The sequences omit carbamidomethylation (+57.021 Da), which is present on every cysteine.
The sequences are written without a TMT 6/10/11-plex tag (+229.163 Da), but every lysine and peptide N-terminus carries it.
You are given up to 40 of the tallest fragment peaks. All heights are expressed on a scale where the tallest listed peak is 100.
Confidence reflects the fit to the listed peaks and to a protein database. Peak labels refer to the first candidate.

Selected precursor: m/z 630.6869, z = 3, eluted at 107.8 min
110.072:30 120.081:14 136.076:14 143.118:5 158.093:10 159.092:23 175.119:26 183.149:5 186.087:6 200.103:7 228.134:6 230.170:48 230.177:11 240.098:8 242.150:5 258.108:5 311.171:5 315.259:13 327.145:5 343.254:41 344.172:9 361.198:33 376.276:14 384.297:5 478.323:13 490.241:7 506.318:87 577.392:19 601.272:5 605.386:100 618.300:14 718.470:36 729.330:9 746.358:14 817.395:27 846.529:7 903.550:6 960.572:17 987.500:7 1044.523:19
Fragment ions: 175.119 = y(1) | 361.198 = y(2) | 490.241 = y(3) | 618.300 = y(4) | 746.358 = y(5) | 817.395 = y(6) | 987.500 = y(8) | 1044.523 = y(9) | 343.254 = b(1) | 506.318 = b(2) | 605.386 = b(3) | 718.470 = b(4) | 846.529 = b(5) | 903.550 = b(6) | 960.572 = b(7) | 158.093 = y(1)-NH3 | 344.172 = y(2)-NH3 | 601.272 = y(4)-NH3 | 729.330 = y(5)-NH3 | 315.259 = a(1) | 478.323 = a(2) | 577.392 = a(3) | 186.087 = int(QG) | 200.103 = int(AQ) | 228.134 = int(GGL) | 240.098 = int(QE-H2O) | 242.150 = int(LQ) | 258.108 = int(QE) | 136.076 = imm Y | 159.092 = imm W | 230.170 = tag ion
Suggested sequence: LYVLQGGLAQQEWR
Est. probability: 0.99
Molecular formula: C84[13C]4H137N22[15N]O23; Theoretical neutral mass: 1889.0362 Da; Precursor error: +1.4 ppm; Bonds covered: 13 of 13

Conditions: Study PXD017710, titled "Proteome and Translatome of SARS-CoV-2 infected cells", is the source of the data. This sample is of Homo sapiens origin. Sample details: run type: fraction series; material: cells; fraction: 7. The protease used was trypsin. Fragment spectra were generated by HCD and measured on Q Exactive HF.